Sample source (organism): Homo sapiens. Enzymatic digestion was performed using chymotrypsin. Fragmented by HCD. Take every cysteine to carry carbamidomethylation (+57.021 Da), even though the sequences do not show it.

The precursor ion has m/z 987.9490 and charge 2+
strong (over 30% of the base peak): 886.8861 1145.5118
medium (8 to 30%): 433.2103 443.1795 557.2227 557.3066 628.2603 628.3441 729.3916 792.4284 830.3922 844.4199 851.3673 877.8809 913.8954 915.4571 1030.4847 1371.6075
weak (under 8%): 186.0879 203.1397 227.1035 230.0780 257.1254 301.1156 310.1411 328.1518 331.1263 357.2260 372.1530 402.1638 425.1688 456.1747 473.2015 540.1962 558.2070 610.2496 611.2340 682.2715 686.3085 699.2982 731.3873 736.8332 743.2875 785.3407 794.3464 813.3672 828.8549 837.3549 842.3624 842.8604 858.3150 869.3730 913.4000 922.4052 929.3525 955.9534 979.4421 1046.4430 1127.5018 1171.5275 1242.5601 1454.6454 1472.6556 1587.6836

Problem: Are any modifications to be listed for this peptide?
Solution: No, none to report.

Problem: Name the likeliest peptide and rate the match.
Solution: VTRAEATDADDPETDNAAL, probability 99%

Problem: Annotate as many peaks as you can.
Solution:
1145.5118: b11
886.8861: b17(2+)
1030.4847: b10
1371.6075: b13
844.4199: b8
628.2603: int PETDNA
830.3922: y8
915.4571: b9
443.1795: int DPET
877.8809: b17-H2O(2+)
557.3066: b5
628.3441: b6
557.2227: int PETDN
729.3916: b7
913.8954: b18-NH3(2+)
851.3673: b16(2+)
1587.6836: b15
227.1035: int PE
1127.5018: b11-H2O
402.1638: int TDNA
301.1156: int DNA
922.4052: b18(2+)
1472.6556: b14
794.3464: b15(2+)
328.1518: int PET
331.1263: int TDN
842.8604: b16-NH3(2+)
979.4421: prec-NH3(2+)
785.3407: b15-H2O(2+)
913.4000: b18-H2O(2+)
186.0879: int NA
842.3624: b16-H2O(2+)
203.1397: y2
1242.5601: b12
686.3085: b13(2+)
230.0780: int DN
357.2260: b3
372.1530: int DNAA
736.8332: b14(2+)
257.1254: int NAA
813.3672: y8-NH3
1454.6454: b14-H2O
310.1411: int PET-H2O

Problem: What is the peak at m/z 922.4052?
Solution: What appears at m/z 922.4052 is b18(2+), namely the first 18 residues (VTRAEATDADDPETDNAA), charge 2+.

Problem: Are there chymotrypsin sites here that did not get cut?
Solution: No missed cleavages.